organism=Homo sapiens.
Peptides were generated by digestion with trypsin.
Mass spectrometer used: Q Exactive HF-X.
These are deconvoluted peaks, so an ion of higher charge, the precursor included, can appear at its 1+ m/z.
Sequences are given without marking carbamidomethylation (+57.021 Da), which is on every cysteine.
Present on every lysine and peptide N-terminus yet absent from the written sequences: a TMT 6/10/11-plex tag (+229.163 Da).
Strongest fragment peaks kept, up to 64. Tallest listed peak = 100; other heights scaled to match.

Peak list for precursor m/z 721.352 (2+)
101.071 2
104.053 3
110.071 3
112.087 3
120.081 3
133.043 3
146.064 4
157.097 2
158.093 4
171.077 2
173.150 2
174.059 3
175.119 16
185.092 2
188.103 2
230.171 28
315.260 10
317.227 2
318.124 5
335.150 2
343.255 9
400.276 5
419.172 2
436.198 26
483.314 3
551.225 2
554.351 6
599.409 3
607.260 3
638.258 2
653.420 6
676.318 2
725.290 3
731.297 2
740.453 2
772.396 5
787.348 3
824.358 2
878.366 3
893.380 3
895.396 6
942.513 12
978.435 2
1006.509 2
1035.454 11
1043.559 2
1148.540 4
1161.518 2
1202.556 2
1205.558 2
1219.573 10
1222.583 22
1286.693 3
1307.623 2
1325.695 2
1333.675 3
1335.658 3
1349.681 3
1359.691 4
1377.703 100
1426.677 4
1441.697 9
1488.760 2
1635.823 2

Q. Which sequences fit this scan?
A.
#1 LGM(+15.99)AVSSDTCR (prob. 99%)

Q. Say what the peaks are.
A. cleaved tag = 230.171 | y3 = 436.198 | y1 = 175.119 | b8-CH4SO = 942.513 | y10-CH4SO = 1035.454 | a1 = 315.260 | p = 1441.697 | b1 = 343.255 | b5-CH4SO = 653.420 | y8 = 895.396 | b4-CH4SO = 554.351 | y2-NH3 = 318.124 | b2 = 400.276 | y1-NH3 = 158.093 | immonium M = 104.053 | immonium R-NH3 = 112.087 | immonium C(cam) = 133.043 | b3-CH4SO = 483.314 | y8-NH3 = 878.366 | y6 = 725.290 | b6-CH4SO = 740.453 | y2 = 335.150 | y3-NH3 = 419.172 | y9-CH4SO = 978.435 | y5 = 638.258 | b8 = 1006.509 | y4 = 551.225 | y7 = 824.358 | b9-CH4SO = 1043.559

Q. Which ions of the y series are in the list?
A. y1, y2, y3, y4, y5, y6, y7 and y8.